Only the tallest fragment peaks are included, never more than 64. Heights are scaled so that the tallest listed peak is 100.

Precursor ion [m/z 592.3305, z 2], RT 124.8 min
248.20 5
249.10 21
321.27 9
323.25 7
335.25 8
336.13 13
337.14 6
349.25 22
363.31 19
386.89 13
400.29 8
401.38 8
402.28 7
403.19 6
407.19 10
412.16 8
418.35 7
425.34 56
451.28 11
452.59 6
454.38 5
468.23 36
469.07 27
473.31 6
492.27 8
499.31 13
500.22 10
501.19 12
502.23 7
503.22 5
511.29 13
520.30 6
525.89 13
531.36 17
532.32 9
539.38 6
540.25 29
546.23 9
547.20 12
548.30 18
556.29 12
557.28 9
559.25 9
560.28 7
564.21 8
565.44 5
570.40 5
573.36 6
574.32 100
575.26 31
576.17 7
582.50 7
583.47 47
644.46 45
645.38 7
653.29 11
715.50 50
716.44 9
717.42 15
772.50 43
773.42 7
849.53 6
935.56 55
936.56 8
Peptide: (+304.21)-LLLAGYDD
Posterior probability: 0.80
Alternative assignments: (+304.21)-LLIAGYDD (confidence 0.20)
I/L variants: identical fragment masses.
Precursor neutral mass: 1182.646 Da
Fragment matches under the best match:
249.10 y2
412.16 y3
418.35 b1
531.36 b2
540.25 y5
583.47 precursor-H2O 2+
644.46 b3
645.38 b3 M+1
653.29 y6
715.50 b4
716.44 b4 M+1
772.50 b5
773.42 b5 M+1
935.56 b6
936.56 b6 M+1

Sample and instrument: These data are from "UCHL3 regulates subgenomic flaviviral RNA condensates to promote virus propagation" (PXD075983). The material is from Homo sapiens. Proteins were digested with trypsin. Instrument: Q Exactive HF, CID. Expect fragment mass errors of up to 0.5 m/z.